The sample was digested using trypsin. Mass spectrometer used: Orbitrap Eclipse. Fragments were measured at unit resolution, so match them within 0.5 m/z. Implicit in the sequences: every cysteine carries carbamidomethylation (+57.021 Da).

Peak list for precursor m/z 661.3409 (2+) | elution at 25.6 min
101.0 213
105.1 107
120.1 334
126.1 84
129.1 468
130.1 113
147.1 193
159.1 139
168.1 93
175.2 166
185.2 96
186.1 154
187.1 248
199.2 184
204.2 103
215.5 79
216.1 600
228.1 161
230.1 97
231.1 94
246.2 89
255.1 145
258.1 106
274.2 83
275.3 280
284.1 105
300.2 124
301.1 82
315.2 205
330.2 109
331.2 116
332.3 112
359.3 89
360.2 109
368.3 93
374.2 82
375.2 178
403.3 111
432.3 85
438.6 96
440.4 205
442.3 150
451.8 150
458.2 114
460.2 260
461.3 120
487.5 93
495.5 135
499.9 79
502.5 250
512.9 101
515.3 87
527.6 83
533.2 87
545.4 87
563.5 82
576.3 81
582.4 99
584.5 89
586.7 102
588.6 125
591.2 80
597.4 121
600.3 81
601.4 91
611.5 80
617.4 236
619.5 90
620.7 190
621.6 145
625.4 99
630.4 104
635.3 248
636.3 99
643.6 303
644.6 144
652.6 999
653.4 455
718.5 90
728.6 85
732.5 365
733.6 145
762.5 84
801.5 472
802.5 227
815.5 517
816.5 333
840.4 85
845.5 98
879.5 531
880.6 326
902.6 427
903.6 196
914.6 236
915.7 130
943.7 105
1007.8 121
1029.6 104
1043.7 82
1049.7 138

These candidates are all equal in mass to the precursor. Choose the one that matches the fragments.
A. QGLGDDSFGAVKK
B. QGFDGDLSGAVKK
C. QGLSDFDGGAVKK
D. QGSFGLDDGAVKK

Option D, QGSFGLDDGAVKK.

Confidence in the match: confident, 99%
Identified fragments: 652.6 is precursor-H2O++, 902.6 is y(9), 732.5 is y(7), 120.1 is imm. F, 275.3 is y(2), 460.2 is b(5)-NH3, 502.5 is y(5), 617.4 is y(6), 903.6 is y(9) M+1, 147.1 is y(1), 186.1 is b(2), 255.1 is b(3)-H2O, 733.6 is y(7) M+1, 1049.7 is y(10), 403.3 is b(4)-NH3, 1029.6 is b(11)-H2O, 845.5 is y(8), 168.1 is b(2)-H2O, 374.2 is y(3)